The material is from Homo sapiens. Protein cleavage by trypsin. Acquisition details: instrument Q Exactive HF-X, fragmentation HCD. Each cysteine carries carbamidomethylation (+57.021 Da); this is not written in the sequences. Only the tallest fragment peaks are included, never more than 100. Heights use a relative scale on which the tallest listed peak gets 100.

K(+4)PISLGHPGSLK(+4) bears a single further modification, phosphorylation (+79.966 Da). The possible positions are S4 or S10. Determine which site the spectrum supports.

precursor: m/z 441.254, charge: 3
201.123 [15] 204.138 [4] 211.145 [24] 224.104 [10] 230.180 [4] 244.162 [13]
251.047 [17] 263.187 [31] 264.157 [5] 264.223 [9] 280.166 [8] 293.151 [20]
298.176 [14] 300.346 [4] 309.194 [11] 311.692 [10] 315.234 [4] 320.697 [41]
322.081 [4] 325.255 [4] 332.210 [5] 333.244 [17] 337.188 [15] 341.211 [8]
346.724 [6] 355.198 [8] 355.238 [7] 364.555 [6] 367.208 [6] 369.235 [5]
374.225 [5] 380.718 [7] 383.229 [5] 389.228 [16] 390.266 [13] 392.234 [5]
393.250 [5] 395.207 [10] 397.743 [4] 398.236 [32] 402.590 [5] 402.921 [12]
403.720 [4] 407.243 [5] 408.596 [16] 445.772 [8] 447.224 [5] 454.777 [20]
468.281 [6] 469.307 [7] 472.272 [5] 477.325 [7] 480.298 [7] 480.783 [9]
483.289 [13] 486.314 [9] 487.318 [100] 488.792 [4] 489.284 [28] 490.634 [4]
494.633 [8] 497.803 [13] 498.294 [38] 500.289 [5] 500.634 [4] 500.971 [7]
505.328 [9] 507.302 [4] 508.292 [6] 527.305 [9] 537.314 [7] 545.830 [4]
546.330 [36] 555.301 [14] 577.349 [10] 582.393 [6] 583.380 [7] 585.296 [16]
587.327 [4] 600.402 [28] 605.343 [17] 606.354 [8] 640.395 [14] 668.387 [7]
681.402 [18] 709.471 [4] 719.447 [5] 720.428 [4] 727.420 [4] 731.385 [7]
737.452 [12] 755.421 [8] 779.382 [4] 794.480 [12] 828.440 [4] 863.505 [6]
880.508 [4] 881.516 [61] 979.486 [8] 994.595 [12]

S10 is the site: K(+4)PISLGHPGS(ph)LK(+4). S10, not S4, is consistent with y5++ at 293.151, y5 at 585.296 and b6 at 600.402.

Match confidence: 99%
Interpreted peaks:
  201.123 internal IS
  211.145 internal PI
  230.180 b2
  244.162 y5-H3PO4++
  263.187 b5-H2O++
  264.223 y2
  280.166 internal PIS-H2O
  293.151 y5++
  298.176 internal PIS
  322.081 internal PGS(ph)
  325.255 b3-H2O
  333.244 y3-H3PO4
  369.235 b7++
  390.266 y4-H3PO4
  395.207 internal SLGH
  397.743 y8-H3PO4++
  408.596 parent-H3PO4+++
  468.281 internal PISLG
  480.783 b10-H3PO4++
  487.318 y5-H3PO4
  497.803 y10-H3PO4++
  546.330 y11-H3PO4++
  582.393 b6-H2O
  583.380 b6-NH3
  585.296 y5
  600.402 b6
  605.343 internal PISLGH
  681.402 y7-H3PO4
  709.471 a7
  719.447 b7-H2O
  720.428 b7-NH3
  737.452 b7
  779.382 y7
  794.480 y8-H3PO4
  881.516 y9-H3PO4
  979.486 y9
  994.595 y10-H3PO4